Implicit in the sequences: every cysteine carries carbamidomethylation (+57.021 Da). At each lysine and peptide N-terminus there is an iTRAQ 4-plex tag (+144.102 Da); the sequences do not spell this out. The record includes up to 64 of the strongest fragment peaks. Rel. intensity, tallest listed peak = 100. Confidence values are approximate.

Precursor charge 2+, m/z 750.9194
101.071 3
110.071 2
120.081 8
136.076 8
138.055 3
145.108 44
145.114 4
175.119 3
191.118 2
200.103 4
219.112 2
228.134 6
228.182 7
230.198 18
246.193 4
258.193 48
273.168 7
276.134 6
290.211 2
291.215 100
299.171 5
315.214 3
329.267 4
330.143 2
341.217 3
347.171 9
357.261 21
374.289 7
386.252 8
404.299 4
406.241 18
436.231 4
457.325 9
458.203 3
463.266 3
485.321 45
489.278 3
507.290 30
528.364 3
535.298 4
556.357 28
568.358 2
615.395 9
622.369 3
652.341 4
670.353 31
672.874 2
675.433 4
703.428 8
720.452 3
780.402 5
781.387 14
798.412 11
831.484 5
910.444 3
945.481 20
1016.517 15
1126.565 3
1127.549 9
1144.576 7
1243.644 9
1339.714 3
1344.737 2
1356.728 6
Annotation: 291.215 y(1), 406.241 y(2), 507.290 y(3), 670.353 y(4), 798.412 y(5), 945.481 y(6), 1016.517 y(7), 1144.576 y(8), 1243.644 y(9), 258.193 b(1), 357.261 b(2), 485.321 b(3), 556.357 b(4), 703.428 b(5), 831.484 b(6), 489.278 y(3)-H2O, 652.341 y(4)-H2O, 780.402 y(5)-H2O, 781.387 y(5)-NH3, 1126.565 y(8)-H2O, 1127.549 y(8)-NH3, 230.198 a(1), 329.267 a(2), 457.325 a(3), 528.364 a(4), 675.433 a(5), 191.118 int AF-CO, 200.103 int QA, 219.112 int AF, 228.134 int VQ, 276.134 int FQ, 299.171 int VQA, 347.171 int QAF, 101.071 imm(Q), 120.081 imm(F), 136.076 imm(Y), 145.108 cleaved tag
Possible sequences: {"LVQAFQYTDK": "99%"}
Calculated mass: 1499.8228 Da
Explained intensity: 84%
Cleavages seen: 9 of 9
Protein's organism: Mus musculus
Measured neutral mass: 1499.824 Da

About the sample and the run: Sample organism: Mus musculus. Experimental condition: material: sperm; itraq mix: Cmtm4 knockout and wild type. The protease used was trypsin. The spectra were recorded on Q Exactive.